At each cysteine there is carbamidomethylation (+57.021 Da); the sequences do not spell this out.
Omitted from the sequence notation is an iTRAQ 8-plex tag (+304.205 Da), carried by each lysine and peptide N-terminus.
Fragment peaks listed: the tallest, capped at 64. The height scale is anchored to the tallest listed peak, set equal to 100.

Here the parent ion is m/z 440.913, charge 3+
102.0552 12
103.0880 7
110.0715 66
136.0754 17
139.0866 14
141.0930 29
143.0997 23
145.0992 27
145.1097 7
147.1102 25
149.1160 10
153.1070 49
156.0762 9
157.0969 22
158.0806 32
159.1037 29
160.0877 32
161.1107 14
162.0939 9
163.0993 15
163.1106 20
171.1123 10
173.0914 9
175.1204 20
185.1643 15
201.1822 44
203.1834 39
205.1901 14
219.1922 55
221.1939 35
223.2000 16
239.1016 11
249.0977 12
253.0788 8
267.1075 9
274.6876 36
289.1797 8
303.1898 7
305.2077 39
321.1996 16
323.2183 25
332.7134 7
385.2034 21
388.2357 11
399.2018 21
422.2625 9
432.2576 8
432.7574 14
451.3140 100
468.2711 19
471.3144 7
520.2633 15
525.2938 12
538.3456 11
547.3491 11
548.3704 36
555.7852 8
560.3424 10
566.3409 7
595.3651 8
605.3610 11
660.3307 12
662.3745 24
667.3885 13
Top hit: YGSGGGSK
ID confidence: 0.90
Molecular formula: C43[13C]14H93N15[15N]2O18 | Intensity explained: 17% | Backbone bonds with an ion: 5 of 7 | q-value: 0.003 | Source protein: Keratin, type II cytoskeletal 2 epidermal (KRT2, P35908) | Position in protein: 573-580 | Observed mass: 1319.717 Da
Assignments:
102.0552 12 none
103.0880 7 none
110.0715 66 none
136.0754 17 Y immonium
139.0866 14 none
141.0930 29 none
143.0997 23 none
145.0992 27 none
145.1097 7 none
147.1102 25 none
149.1160 10 none
153.1070 49 none
156.0762 9 none
157.0969 22 none
158.0806 32 none
159.1037 29 none
160.0877 32 none
161.1107 14 none
162.0939 9 none
163.0993 15 none
163.1106 20 none
171.1123 10 none
173.0914 9 none
175.1204 20 none
185.1643 15 none
201.1822 44 none
203.1834 39 none
205.1901 14 none
219.1922 55 none
221.1939 35 none
223.2000 16 none
239.1016 11 none
249.0977 12 none
253.0788 8 none
267.1075 9 none
274.6876 36 none
289.1797 8 y3-H2O++
303.1898 7 none
305.2077 39 tag ion
321.1996 16 none
323.2183 25 none
332.7134 7 none
385.2034 21 none
388.2357 11 none
399.2018 21 none
422.2625 9 none
432.2576 8 none
432.7574 14 none
451.3140 100 y1
468.2711 19 b1
471.3144 7 none
520.2633 15 none
525.2938 12 b2
538.3456 11 y2
547.3491 11 none
548.3704 36 none
555.7852 8 none
560.3424 10 none
566.3409 7 none
595.3651 8 y3
605.3610 11 none
660.3307 12 none
662.3745 24 none
667.3885 13 none

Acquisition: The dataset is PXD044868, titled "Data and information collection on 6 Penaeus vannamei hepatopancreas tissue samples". The sample analysed here came from Penaeus vannamei. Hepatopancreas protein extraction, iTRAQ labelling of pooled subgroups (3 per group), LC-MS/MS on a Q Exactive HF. The sample: material: hepatopancreas; treatment: white spot syndrome virus infection; time: 12 h post infection. Protease used: trypsin. Instrument of acquisition: Q Exactive HF.